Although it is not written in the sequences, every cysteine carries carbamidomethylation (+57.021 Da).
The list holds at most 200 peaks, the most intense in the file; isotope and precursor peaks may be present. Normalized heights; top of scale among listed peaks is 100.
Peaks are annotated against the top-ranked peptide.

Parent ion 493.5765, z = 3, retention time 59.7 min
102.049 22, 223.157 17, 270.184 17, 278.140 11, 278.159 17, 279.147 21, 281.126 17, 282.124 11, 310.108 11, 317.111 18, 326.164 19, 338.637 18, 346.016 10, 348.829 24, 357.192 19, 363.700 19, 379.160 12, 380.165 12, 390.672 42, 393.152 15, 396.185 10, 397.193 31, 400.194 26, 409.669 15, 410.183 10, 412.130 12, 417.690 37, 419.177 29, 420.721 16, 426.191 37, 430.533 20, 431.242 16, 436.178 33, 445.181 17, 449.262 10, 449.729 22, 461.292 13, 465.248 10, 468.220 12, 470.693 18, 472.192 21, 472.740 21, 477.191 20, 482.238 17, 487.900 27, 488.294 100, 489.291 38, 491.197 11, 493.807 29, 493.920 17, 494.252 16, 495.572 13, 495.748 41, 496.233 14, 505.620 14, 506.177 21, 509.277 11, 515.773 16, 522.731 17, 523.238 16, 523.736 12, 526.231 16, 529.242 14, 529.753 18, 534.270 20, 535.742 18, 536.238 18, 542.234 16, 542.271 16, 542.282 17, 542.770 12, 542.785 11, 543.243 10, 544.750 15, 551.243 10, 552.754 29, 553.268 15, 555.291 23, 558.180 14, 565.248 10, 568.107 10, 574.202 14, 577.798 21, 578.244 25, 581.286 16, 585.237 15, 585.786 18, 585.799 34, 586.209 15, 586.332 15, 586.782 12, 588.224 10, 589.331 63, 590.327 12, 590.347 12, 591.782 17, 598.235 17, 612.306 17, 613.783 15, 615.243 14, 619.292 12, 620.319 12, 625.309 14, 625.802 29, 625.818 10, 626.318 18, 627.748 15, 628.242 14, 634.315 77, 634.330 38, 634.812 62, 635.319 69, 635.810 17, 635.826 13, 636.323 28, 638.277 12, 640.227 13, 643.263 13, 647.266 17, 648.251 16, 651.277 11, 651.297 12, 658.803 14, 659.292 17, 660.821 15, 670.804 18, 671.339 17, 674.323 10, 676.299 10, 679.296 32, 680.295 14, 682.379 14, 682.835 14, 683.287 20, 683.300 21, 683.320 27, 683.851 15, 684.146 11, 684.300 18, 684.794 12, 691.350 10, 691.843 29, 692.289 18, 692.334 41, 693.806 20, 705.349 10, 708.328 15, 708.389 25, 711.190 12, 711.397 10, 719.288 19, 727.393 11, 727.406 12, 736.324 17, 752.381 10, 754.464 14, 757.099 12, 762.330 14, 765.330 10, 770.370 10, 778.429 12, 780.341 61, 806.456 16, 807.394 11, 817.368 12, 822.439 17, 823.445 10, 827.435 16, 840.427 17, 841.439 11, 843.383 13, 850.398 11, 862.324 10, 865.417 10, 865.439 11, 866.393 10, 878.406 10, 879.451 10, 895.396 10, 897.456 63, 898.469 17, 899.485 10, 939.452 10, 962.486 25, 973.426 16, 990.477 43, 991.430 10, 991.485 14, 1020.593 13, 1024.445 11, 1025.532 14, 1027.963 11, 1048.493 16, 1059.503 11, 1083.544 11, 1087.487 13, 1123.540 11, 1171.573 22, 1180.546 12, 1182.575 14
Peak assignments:
y4+: 488.294
y11++: 634.315
y11++ M+2: 635.319
y5+: 589.331
y8+: 897.456
y11++ M+1: 634.812
y11-NH3++: 625.802
precursor-NH3+++: 487.900
y6-H2O+: 708.389
y6++: 363.700
b10-NH3++: 536.238
y10++: 585.786
b10-H2O++: 535.742
y7-H2O+: 822.439
y7+: 840.427
int. SWGN: 445.181
y9++: 542.271
int. PSWGN: 542.234
b9-H2O+: 973.426
y7++: 420.721
b10++: 544.750
y11-H2O++: 625.309
y11++ M+3: 635.826
y9++ M+1: 542.770
b4-NH3+: 379.160
y9+: 1083.544
b5-NH3+: 565.248
b4+: 396.185
y8-H2O+: 879.451
b9+: 991.430
y7-H2O+ M+1: 823.445
Candidate peptides:
1. PNPSWGNHTPIMK (99%)
PTMs: none
Elemental formula: C66H99N19O18S
Theoretical neutral mass: 1477.7136 Da
Precursor error: -4.0 ppm
Intensity explained: 22%
Cleavages seen: 9 of 12
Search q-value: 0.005
Precursor neutral mass: 1477.708 Da
Peptide ends: one end was not made by the enzyme
Order not shown by the fragments: P1-N2, I11-K13

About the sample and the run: The sample analysed here came from Adineta vaga. Experimental condition: material: whole animal soluble protein extract. The digesting enzyme was trypsin. Mass spectrometer: timsTOF Pro.